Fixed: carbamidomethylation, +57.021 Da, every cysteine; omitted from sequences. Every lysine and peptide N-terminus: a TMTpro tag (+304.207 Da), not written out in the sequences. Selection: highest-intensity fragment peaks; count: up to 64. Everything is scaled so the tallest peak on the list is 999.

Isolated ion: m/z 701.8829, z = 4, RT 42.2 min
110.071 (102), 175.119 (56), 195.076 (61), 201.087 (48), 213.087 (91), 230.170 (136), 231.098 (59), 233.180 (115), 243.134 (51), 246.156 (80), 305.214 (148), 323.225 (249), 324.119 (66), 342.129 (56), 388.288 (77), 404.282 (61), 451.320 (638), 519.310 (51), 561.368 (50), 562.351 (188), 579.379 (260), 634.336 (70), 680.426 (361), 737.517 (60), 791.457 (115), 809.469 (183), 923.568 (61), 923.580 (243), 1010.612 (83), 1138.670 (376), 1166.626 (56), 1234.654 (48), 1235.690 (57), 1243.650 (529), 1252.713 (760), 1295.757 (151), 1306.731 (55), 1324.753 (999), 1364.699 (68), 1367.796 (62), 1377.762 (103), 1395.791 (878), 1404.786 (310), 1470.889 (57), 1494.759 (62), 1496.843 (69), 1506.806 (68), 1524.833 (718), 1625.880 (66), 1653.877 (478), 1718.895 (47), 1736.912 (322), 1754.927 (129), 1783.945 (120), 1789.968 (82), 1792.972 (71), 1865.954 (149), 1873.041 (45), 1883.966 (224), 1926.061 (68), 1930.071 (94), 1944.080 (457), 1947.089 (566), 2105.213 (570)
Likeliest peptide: KADSQNAAEETELETQK - confident, 99%
Modifications: only the fixed ones
Calculated monoisotopic mass: 2803.5021 Da
Bonds covered: 9 of 16
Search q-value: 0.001
Source protein: WD repeat-containing protein 44 (Wdr44, Q9R037)
Taxon: Rattus norvegicus
Precursor neutral mass: 2803.502 Da
Order not shown by the fragments: A2-D3, A7-L13
Peak annotations:
110.071 102 unknown
175.119 56 unknown
195.076 61 unknown
201.087 48 unknown
213.087 91 unknown
230.170 136 unknown
231.098 59 unknown
233.180 115 unknown
243.134 51 unknown
246.156 80 unknown
305.214 148 intact tag
323.225 249 unknown
324.119 66 unknown
342.129 56 unknown
388.288 77 unknown
404.282 61 unknown
451.320 638 y1+
519.310 51 unknown
561.368 50 y2-H2O+
562.351 188 y2-NH3+
579.379 260 y2+
634.336 70 unknown
680.426 361 y3+
737.517 60 b1+
791.457 115 y4-H2O+
809.469 183 y4+
923.568 61 unknown
923.580 243 b3+
1010.612 83 b4+
1138.670 376 b5+
1166.626 56 unknown
1234.654 48 unknown
1235.690 57 b6-NH3+
1243.650 529 unknown
1252.713 760 b6+
1295.757 151 unknown
1306.731 55 b7-NH3+
1324.753 999 unknown
1364.699 68 unknown
1367.796 62 unknown
1377.762 103 b8-NH3+
1395.791 878 unknown
1404.786 310 unknown
1470.889 57 unknown
1494.759 62 unknown
1496.843 69 unknown
1506.806 68 b9-NH3+
1524.833 718 unknown
1625.880 66 unknown
1653.877 478 unknown
1718.895 47 unknown
1736.912 322 unknown
1754.927 129 unknown
1783.945 120 unknown
1789.968 82 unknown
1792.972 71 unknown
1865.954 149 unknown
1873.041 45 unknown
1883.966 224 unknown
1926.061 68 unknown
1930.071 94 unknown
1944.080 457 unknown
1947.089 566 unknown
2105.213 570 unknown

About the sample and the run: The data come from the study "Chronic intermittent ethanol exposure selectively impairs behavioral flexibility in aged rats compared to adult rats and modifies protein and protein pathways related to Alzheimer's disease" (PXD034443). Material from Rattus norvegicus was analysed. Proteins were subjected to digestion with trypsin. Instrument = Q Exactive HF.